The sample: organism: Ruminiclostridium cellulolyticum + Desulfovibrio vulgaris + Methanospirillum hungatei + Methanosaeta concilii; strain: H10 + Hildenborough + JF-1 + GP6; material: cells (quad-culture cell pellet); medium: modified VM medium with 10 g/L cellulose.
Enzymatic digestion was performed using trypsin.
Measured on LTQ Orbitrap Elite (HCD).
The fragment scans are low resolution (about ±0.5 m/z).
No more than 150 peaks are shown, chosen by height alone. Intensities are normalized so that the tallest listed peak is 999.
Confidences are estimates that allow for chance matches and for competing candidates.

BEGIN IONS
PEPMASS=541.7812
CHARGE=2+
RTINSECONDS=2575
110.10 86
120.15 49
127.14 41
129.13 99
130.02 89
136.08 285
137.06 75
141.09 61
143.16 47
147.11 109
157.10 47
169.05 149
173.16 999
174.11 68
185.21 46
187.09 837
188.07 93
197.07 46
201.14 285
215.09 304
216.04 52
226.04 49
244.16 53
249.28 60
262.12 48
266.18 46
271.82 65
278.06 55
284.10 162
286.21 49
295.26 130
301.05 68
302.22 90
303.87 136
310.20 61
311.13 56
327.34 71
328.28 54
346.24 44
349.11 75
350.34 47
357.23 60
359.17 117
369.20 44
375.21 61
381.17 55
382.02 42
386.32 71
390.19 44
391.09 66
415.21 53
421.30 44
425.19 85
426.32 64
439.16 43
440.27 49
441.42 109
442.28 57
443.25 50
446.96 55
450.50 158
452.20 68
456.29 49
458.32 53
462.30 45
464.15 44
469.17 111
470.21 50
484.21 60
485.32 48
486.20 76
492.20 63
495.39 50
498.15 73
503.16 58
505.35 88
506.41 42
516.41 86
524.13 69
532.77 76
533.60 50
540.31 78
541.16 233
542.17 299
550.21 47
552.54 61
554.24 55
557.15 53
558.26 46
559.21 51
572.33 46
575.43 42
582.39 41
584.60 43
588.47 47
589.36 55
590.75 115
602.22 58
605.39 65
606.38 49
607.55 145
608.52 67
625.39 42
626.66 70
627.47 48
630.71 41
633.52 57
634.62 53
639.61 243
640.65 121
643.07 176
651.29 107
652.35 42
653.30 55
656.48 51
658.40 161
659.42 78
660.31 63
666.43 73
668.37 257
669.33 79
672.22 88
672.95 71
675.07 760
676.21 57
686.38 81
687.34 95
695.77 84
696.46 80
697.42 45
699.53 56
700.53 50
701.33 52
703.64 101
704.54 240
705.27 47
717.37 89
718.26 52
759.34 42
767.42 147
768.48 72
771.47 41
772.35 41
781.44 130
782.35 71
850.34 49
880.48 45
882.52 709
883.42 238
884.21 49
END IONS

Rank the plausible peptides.
SITIQDFMK [99%]

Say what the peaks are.
120.15 imm. F; 129.13 y1-H2O+; 147.11 y1+; 173.16 a2+; 201.14 b2+; 302.22 b3+; 415.21 b4+; 425.19 y3+; 651.29 y5-NH3+; 652.35 y5-NH3+ 13C; 658.40 b6+; 659.42 b6+ 13C; 668.37 y5+; 669.33 y5+ 13C; 781.44 y6+; 782.35 y6+ 13C; 882.52 y7+; 883.42 y7+ 13C

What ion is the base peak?
The peak at m/z 173.16 is the ion a2+, which here means the first 2 residues (SI), charge 1+, minus CO.

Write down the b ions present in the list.
b2, b3, b4 and b6.

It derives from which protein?
Uncharacterized protein (Ccel_1685, B8I2P3, Ruminiclostridium cellulolyticum), residues 59 to 67.

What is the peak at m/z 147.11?
The peak at m/z 147.11 is y1+: the last residue (K), charge 1+.